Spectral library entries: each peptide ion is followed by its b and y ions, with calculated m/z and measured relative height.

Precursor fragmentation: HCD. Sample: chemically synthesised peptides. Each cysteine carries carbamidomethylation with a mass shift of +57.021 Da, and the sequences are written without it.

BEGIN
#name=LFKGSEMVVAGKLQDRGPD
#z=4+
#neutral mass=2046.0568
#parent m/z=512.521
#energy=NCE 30
# MZ,RelativeIntensity,assignment
134.045,349,y1
231.098,123,y2
288.119,22,y3
385.875,29,y11+++
397.199,45,b7++
444.220,65,y4
446.276,20,b4
446.733,25,b8++
454.260,26,b13+++
464.746,96,y8++
493.257,386,y9++
528.775,921,y10++
559.247,43,y5
578.309,1000,y11++
596.309,72,y17+++
627.844,235,y12++
645.332,73,y18+++
662.351,173,b6
687.306,139,y6
693.364,61,y13++
793.391,286,b7
800.390,233,y7
801.401,84,y15++
892.460,143,b8
985.506,57,y9
991.528,28,b9
1056.543,35,y10
END

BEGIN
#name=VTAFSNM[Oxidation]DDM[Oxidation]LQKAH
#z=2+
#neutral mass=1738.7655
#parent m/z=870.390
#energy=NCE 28
# MZ,RelativeIntensity,assignment
156.077,1000,y1
201.123,193,b2
227.114,440,y2
272.160,214,b3
355.209,439,y3
419.229,128,b4
483.267,186,y4
506.261,48,b5
560.742,21,y9++
596.352,126,y5
617.763,128,y10++
620.304,55,b6
661.279,452,y11++
734.813,684,y12++
743.387,180,y6
757.337,15,b13++
767.339,52,b7
770.332,646,y13++
792.855,44,b14++
820.856,363,y14++
858.414,173,y7
882.366,64,b8
973.441,186,y8
997.393,89,b9
1120.476,131,y9
1144.429,29,b10
1234.519,167,y10
1321.551,395,y11
1385.571,59,b12
1468.620,86,y12
1513.666,19,b13
1539.657,53,y13
1584.703,133,b14
END

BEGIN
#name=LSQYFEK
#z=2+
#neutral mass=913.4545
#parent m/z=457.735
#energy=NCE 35
# MZ,RelativeIntensity,assignment
147.113,534,y1
201.123,281,b2
276.155,628,y2
293.647,3,y4++
329.182,26,b3
423.224,1000,y3
586.287,701,y4
714.346,178,y5
801.378,921,y6
END

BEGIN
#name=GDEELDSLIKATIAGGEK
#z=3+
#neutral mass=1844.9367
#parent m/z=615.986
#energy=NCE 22
# MZ,RelativeIntensity,assignment
147.113,19,y1
173.056,361,b2
287.663,17,y6++
302.098,163,b3
333.177,9,y3
338.187,14,y7++
373.706,11,y8++
390.198,102,y4
431.141,151,b4
437.753,121,y9++
461.235,146,y5
494.295,60,y10++
544.225,75,b5
550.837,38,y11++
574.320,129,y6
586.296,32,b11++
594.353,191,y12++
636.820,48,b12++
651.867,705,y13++
659.252,20,b6
675.367,73,y7
693.362,30,b13++
708.409,1000,y14++
728.880,18,b14++
746.404,90,y8
772.930,713,y15++
837.451,542,y16++
972.452,33,b9
END

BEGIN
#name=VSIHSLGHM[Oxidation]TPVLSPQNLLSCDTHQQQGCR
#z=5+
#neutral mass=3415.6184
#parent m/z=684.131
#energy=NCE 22
# MZ,RelativeIntensity,assignment
175.119,5,y1
392.171,17,y3
457.206,7,y7++
459.519,31,y11+++
489.745,18,b9++
492.594,24,b14+++
497.214,51,y12+++
507.730,42,y8++
520.230,12,y4
524.945,10,b15+++
534.909,25,y13+++
540.269,47,b10++
565.244,21,y9++
567.631,37,b16+++
572.923,16,y14+++
588.795,13,b11++
605.645,203,b17+++
638.329,188,b12++
643.340,256,b18+++
645.259,137,y10++
647.960,261,y16+++
648.288,252,y5
676.971,30,y17+++
688.775,948,y11++
694.871,222,b13++
710.045,11,b20+++
738.387,456,b14++
745.317,1000,y12++
776.347,10,y6
786.914,10,b15++
801.859,148,y13++
831.447,6,b8
850.943,150,b16++
858.881,267,y14++
907.965,260,b17++
913.406,11,y7
922.910,13,y15++
964.507,87,b18++
971.436,22,y16++
1014.453,7,y8
1079.530,10,b10
1275.651,10,b12
1388.735,9,b13
1475.767,11,b14
END

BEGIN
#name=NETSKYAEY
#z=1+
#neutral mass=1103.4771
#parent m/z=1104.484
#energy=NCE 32
# MZ,RelativeIntensity,assignment
244.093,763,b2
345.140,427,b3
432.173,223,b4
560.267,278,b5
673.319,309,y5
723.331,1000,b6
760.351,198,y6
794.368,569,b7
861.399,118,y7
923.411,352,b8
END

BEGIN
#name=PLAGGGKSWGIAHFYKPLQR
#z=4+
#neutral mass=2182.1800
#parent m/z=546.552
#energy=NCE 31
# MZ,RelativeIntensity,assignment
175.119,64,y1
211.144,265,b2
257.161,40,y4++
282.181,62,b3
291.174,10,b7++
303.178,11,y2
321.208,20,y5++
334.690,10,b8++
339.203,16,b4
411.556,29,b13+++
453.246,23,b6
460.579,11,b14+++
476.274,69,y7++
505.945,19,y12+++
512.782,18,b11++
513.314,260,y4
534.956,25,y13+++
544.804,74,y8++
548.301,12,b12++
557.632,21,b16+++
580.322,68,y9++
581.341,58,b7
596.662,14,y15+++
615.669,51,y16+++
616.830,47,b13++
634.676,274,y17+++
641.409,57,y5
658.355,1000,y18+++
665.375,181,y11++
690.365,63,b14++
696.050,300,y19+++
758.415,87,y12++
771.896,26,b15++
801.931,106,y13++
804.473,97,y6
951.541,96,y7
END

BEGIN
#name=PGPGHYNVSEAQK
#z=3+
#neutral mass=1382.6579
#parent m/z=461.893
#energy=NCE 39
# MZ,RelativeIntensity,assignment
147.113,1000,y1
155.081,784,b2
223.611,176,b5++
275.171,191,y2
305.143,264,b6++
309.156,235,b4
346.208,375,y3
362.164,457,b7++
446.215,813,b5
455.214,166,b9++
475.251,219,y4
538.262,207,y9++
562.283,724,y5
609.278,132,b6
661.352,235,y6
723.321,213,b7
775.394,211,y7
938.458,114,y8
END

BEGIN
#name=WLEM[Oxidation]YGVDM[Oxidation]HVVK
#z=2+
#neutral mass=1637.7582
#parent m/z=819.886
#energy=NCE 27
# MZ,RelativeIntensity,assignment
147.113,256,y1
246.181,372,y2
300.171,602,b2
345.250,119,y3
429.213,364,b3
482.309,149,y4
532.266,73,y9++
576.249,316,b4
605.783,191,y10++
629.344,357,y5
647.765,77,b10++
670.305,701,y11++
697.299,132,b11++
726.847,365,y12++
739.312,159,b5
744.371,468,y6
746.834,132,b12++
796.333,28,b6
843.439,161,y7
895.402,95,b7
900.461,1000,y8
1010.429,89,b8
1063.524,668,y9
1157.464,24,b9
1210.559,409,y10
1294.523,56,b10
1339.602,589,y11
1393.592,114,b11
1452.686,76,y12
1492.660,68,b12
END

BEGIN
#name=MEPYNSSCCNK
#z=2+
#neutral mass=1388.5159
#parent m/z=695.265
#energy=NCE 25
# MZ,RelativeIntensity,assignment
147.113,9,y1
261.090,129,b2
261.156,6,y2
358.143,3,b3
421.186,8,y3
516.697,4,y8++
521.206,5,b4
565.224,1000,y9++
581.217,9,y4
629.745,15,y10++
635.249,8,b5
668.249,31,y5
755.281,40,y6
869.324,80,y7
1032.387,27,y8
1129.440,213,y9
1258.483,9,y10
END

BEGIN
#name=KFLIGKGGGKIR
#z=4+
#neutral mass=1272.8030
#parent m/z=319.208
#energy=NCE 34
# MZ,RelativeIntensity,assignment
144.605,9,y2++
175.119,388,y1
208.653,23,y3++
237.163,82,y4++
258.164,66,y8+++
265.674,161,y5++
276.171,62,b2
288.203,477,y2
294.185,323,y6++
295.859,7,y9+++
333.554,7,y10+++
344.231,16,b6++
358.232,214,y7++
382.577,5,y11+++
386.743,566,y8++
389.255,199,b3
401.253,7,b8++
416.298,47,y3
443.285,271,y9++
473.319,90,y4
499.827,67,y10++
502.339,5,b4
530.341,151,y5
559.360,19,b5
587.362,1000,y6
715.457,34,y7
772.479,168,y8
END

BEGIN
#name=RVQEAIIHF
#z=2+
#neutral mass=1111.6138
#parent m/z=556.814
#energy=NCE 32
# MZ,RelativeIntensity,assignment
166.086,66,y1
257.143,27,b4++
292.661,23,b5++
303.145,510,y2
349.203,17,b6++
384.235,5,b3
405.745,7,b7++
416.229,44,y3
474.275,191,b8++
513.278,47,b4
584.315,125,b5
600.350,7,y5
697.399,420,b6
810.483,1000,b7
END